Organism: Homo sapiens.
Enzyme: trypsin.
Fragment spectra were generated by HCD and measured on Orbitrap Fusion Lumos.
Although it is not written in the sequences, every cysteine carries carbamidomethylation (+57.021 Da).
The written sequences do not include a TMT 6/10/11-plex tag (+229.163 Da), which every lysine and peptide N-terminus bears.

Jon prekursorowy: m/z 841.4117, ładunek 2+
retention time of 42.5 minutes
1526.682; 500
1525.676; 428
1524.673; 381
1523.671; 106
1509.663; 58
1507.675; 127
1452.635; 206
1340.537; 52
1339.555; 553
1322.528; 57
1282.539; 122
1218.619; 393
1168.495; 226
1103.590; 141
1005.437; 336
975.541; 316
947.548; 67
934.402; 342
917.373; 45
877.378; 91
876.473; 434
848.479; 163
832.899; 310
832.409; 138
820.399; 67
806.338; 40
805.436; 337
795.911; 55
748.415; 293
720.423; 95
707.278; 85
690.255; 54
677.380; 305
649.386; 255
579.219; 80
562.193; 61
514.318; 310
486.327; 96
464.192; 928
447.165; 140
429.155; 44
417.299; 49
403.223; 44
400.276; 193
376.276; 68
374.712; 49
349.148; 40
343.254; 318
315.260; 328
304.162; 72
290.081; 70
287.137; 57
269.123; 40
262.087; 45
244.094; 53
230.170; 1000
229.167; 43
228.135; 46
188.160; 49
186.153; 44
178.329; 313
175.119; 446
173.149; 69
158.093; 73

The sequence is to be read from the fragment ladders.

Neutral precursor mass: 1680.809 Da, from m/z 841.4117 at charge 2+.

y series, reading in from the C-terminus, initial value water plus a proton (19.018):
y1 175.119: +156.101 = R
y2 304.162: +129.043 = E
y3 464.192: +160.030 = C(+57.02)
y4 579.219: +115.027 = D
y5 707.278: +128.059 = Q
y6 806.338: +99.060 = V
y7 877.378: +71.040 = A
y8 934.402: +57.024 = G
y9 1005.437: +71.035 = A
y10 1168.495: +163.058 = Y
y11 1282.539: +114.044 = N
y12 1339.555: +57.016 = G
From the last y ion to the intact peptide (MH+): 342.26 = L/I with the terminal +229.16

The b series is read from the N-terminus and starts from a proton (1.007):
b1 343.254: +342.247 = L/I with the terminal +229.16
b2 400.276: +57.022 = G
b3 514.318: +114.042 = N
b4 677.380: +163.062 = Y
b5 748.415: +71.035 = A
b6 805.436: +57.021 = G
b7 876.473: +71.037 = A
b8 975.541: +99.068 = V
b9 1103.590: +128.049 = Q
b10 1218.619: +115.029 = D
b12 1507.675: +289.056 = tentatively C(+57.02) + E, order unknown
From the final b ion to the whole peptide (MH+ minus water): 156.13 = R

It matches LGNYAGAVQDCER, which is 1680.809 Da by calculation. Note that the steps do not separate L from I.

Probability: 0.99
What each peak is: 230.170 tag ion, 464.192 y3, 1339.555 y12, 175.119 y1, 876.473 b7, 1218.619 b10, 934.402 y8, 805.436 b6, 1005.437 y9, 315.260 a1, 343.254 b1, 975.541 b8, 832.899 parent-NH3^2, 514.318 b3, 677.380 b4, 748.415 b5, 649.386 a4, 1168.495 y10, 400.276 b2, 848.479 a7, 1103.590 b9, 447.165 y3-NH3, 832.409 parent-H2O^2, 1507.675 b12, 1282.539 y11, 486.327 a3, 720.423 a5, 877.378 y7, 707.278 y5, 579.219 y4, 158.093 y1-NH3, 304.162 y2, 290.081 int CE, 947.548 a8, 562.193 y4-NH3, 287.137 y2-NH3, 1322.528 y12-NH3, 690.255 y5-NH3, 244.094 int QD, 228.135 int VQ, 262.087 int CE-CO, 917.373 y8-NH3, 349.148 int NYA, 806.338 y6